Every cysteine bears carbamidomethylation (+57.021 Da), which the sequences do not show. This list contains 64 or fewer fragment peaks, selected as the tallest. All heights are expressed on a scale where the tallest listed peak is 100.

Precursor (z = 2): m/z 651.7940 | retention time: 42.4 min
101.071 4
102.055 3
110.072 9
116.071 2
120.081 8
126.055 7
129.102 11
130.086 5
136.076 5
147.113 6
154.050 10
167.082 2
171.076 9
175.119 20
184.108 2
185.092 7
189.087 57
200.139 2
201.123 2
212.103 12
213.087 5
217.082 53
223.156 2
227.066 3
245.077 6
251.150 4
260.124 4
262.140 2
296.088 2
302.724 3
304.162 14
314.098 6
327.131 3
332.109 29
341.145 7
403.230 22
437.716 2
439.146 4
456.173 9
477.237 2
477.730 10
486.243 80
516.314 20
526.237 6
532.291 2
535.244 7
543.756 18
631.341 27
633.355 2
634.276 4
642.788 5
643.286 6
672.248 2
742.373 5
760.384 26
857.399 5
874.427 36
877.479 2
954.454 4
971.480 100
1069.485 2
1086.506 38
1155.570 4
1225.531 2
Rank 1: SEDPNEDIVER (prob. 0.99)
Precursor error: -0.1 ppm
Explained intensity: 84%
Backbone bonds with an ion: 9 of 10
Organism: Homo sapiens
Order taken from the database: S1-E2
Explained peaks: 175.119 [y(1)], 304.162 [y(2)], 403.230 [y(3)], 516.314 [y(4)], 631.341 [y(5)], 760.384 [y(6)], 874.427 [y(7)], 437.716 [y(7)²⁺], 971.480 [y(8)], 486.243 [y(8)²⁺], 1086.506 [y(9)], 543.756 [y(9)²⁺], 217.082 [b(2)], 332.109 [b(3)], 672.248 [b(6)], 742.373 [y(6)-H2O], 857.399 [y(7)-NH3], 954.454 [y(8)-NH3], 477.237 [y(8)-H2O²⁺], 477.730 [y(8)-NH3²⁺], 1069.485 [y(9)-NH3], 535.244 [y(9)-NH3²⁺], 314.098 [b(3)-H2O], 189.087 [a(2)], 642.788 [p-H2O²⁺], 643.286 [p-NH3²⁺], 184.108 [PN-CO internal], 185.092 [DP-CO internal], 212.103 [PN internal], 213.087 [DP internal], 227.066 [ED-H2O internal], 245.077 [ED internal], 327.131 [DPN internal], 341.145 [PNE internal], 456.173 [EDPN internal], 102.055 [immonium E]

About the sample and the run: Source species: Homo sapiens. Sample details: material: saliva; clinical group: healthy; fraction: 5. Fragment ions were generated by HCD.